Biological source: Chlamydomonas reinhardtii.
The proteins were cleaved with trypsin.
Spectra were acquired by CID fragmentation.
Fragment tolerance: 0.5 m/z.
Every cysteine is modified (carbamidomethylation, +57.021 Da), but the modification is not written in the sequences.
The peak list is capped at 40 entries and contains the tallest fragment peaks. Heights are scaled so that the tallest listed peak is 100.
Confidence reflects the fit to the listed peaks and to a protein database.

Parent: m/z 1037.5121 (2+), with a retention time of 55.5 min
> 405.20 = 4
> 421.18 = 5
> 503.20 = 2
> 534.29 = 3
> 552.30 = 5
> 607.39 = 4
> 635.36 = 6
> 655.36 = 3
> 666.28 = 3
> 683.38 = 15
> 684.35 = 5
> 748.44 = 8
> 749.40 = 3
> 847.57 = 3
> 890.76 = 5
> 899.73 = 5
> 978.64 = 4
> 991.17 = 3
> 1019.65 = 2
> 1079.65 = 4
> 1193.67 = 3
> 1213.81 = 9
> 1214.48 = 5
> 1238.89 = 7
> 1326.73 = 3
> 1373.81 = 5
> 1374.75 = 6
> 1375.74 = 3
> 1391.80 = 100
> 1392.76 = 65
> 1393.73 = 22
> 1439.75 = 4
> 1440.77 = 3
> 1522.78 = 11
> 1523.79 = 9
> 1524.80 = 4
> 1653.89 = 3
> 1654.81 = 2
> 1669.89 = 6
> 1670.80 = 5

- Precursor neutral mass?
  By the relation M = (m/z − 1.00728) × 2, M is 2073.010 Da.

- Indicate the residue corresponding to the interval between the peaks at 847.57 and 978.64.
  Peak-to-peak difference 131.07; matches methionine (M), residue mass 131.04.

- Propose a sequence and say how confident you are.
  1. LYQFMPTNTMVLTLGCGK (almost certain)

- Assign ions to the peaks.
  b3+ 405.20, y4+ 421.18, b4+ 552.30, y6+ 635.36, a5+ 655.36, b5-NH3+ 666.28, b5+ 683.38, b5+ isotope 684.35, y7+ 748.44, y7+ isotope 749.40, y8+ 847.57, y16++ 899.73, y9+ 978.64, y11+ 1193.67, b11+ 1326.73, y13-H2O+ 1373.81, y13-NH3+ 1374.75, y13-NH3+ isotope 1375.74, y13+ 1391.80, y13+ isotope 1392.76, b12+ 1439.75, b12+ isotope 1440.77, y14+ 1522.78, b14+ 1653.89, b14+ isotope 1654.81, y15+ 1669.89, y15+ isotope 1670.80